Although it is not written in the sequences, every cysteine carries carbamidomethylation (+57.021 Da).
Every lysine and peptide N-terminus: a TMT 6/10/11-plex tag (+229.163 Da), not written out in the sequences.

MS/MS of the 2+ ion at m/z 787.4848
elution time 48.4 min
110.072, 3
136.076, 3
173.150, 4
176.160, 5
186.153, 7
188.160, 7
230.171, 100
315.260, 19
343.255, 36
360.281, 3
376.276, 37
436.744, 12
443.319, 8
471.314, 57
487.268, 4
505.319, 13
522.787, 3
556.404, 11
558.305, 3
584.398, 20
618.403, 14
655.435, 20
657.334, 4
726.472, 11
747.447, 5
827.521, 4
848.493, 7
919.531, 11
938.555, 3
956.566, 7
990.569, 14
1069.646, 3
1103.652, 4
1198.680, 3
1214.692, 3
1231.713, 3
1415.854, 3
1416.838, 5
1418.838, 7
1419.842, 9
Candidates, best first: {"LQIAATELEK": "99%"}
PTMs: only the fixed ones
Formula: C65[13C]8H126N14[15N]2O21
Calculated monoisotopic mass: 1572.9493 Da
Error: +3.7 ppm
From protein: Troponin I, fast skeletal muscle (Tnni2, P13412)
Protein positions: 23-32
Termini: one end was not made by the enzyme
Fragment annotation: {"376.276": "y1", "505.319": "y2", "618.403": "y3", "747.447": "y4", "848.493": "y5", "919.531": "y6", "990.569": "y7", "1103.652": "y8", "1231.713": "y9", "343.255": "b1", "471.314": "b2", "584.398": "b3", "655.435": "b4", "726.472": "b5", "827.521": "b6", "956.566": "b7", "1069.646": "b8", "1198.680": "b9", "1214.692": "y9-NH3", "938.555": "b7-H2O", "315.260": "a1", "443.319": "a2", "556.404": "a3", "230.171": "cleaved tag"}

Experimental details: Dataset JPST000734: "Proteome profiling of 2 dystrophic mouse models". Source organism: Mus musculus. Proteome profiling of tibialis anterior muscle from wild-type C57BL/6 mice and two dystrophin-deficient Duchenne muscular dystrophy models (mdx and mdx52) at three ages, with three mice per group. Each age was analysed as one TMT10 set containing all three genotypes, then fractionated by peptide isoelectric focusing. The sample: strain: C57BL/6 background; material: tibialis anterior muscle; health: mixed: healthy and Duchenne muscular dystrophy models; time: 80 weeks of age; multiplexed genotypes: wild type, mdx, mdx52 (3 mice each); fraction: IEF fraction 60. Proteins were cut into peptides with trypsin. Note that the data were acquired on Q Exactive with HCD fragmentation.